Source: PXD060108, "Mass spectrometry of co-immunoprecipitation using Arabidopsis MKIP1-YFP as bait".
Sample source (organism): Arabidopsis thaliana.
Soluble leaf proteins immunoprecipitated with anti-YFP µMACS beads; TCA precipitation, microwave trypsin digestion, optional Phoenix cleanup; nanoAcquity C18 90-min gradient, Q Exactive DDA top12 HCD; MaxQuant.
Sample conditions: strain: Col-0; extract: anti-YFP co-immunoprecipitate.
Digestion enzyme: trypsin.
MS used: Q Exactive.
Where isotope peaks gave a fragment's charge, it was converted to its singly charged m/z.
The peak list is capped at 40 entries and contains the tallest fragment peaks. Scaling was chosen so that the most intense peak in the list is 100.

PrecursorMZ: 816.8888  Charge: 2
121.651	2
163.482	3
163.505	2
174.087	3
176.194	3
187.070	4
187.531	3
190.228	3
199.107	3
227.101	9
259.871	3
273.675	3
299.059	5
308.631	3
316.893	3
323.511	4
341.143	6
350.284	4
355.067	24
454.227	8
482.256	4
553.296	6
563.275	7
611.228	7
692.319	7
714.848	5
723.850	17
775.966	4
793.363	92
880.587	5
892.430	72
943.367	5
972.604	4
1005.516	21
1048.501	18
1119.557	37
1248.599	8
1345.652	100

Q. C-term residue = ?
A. Arginine (R)

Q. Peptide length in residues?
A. Peptide length = 15 residues.

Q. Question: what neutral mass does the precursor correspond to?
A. Neutral mass = 2 × (m/z − 1.00728) = 1631.763 Da.

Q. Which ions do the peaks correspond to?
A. 563.275 is y5, 692.319 is y6, 793.363 is y7, 892.430 is y8, 1005.516 is y9, 1119.557 is y10, 1248.599 is y11, 1345.652 is y12, 723.850 is y13^2, 187.070 is b2, 714.848 is y13-H2O^2, 611.228 is b6-NH3, 199.107 is int. TP, 227.101 is int. PE, 341.143 is int. PEN, 454.227 is int. PENL, 553.296 is int. PENLV

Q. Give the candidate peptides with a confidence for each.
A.
* GETPENLVTETSEAR, probability 99%

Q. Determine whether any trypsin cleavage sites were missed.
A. Count: 0.

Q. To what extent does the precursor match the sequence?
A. Taking 816.8892 as the calculated m/z, the error equals -0.5 ppm.

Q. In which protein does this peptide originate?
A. MAP3K epsilon protein kinase 1 (M3KE1, Q9LJD8), residues 397 to 411; number of other genes with the same peptide: 3.

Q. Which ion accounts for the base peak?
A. The ion y12 accounts for m/z 1345.652: the last 12 residues (PENLVTETSEAR), charge 1+.